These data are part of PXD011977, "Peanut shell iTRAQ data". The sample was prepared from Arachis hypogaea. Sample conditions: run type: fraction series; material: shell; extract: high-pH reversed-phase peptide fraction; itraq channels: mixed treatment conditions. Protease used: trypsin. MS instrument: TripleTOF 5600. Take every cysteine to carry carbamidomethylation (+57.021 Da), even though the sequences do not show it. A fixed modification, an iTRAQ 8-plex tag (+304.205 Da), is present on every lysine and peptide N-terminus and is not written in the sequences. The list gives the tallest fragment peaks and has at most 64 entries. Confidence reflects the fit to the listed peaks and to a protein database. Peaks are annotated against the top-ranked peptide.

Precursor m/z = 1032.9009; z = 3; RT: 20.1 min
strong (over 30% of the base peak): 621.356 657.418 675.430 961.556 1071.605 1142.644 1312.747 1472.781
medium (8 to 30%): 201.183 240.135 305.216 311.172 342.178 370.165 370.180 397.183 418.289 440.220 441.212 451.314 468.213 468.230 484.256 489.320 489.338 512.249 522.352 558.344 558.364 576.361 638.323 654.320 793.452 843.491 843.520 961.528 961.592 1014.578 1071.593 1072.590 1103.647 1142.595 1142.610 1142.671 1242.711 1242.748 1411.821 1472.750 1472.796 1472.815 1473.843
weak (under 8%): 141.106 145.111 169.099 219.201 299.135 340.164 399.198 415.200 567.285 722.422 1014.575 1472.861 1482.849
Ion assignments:
451.31 → y1 +K
522.35 → y2 +A
722.42 → y4 +AE
961.56 → y7 +PAA
1472.80 → y14
418.29 → b1 +L
489.34 → b2 +A
576.36 → b3 +S
675.43 → b4 +V
843.52 → b6 +PA
1014.58 → b9 +GGG
1071.61 → b10 +G
1142.64 → b11 +A
1312.75 → b13 +VA
1411.82 → b14 +V
1482.85 → b15 +A
558.34 → b3-18
657.42 → b4-18
240.14 → internal-AAP
299.14 → internal-PSGG
397.18 → internal-PAGGGG
Top hit: LASVPAGGGGAVAVAAAPSGGAAAPAAAEAK - 0.99
Modified residues: only the fixed ones
Molecular formula: C121[13C]14H226N38[15N]2O42
Matched intensity: 52%
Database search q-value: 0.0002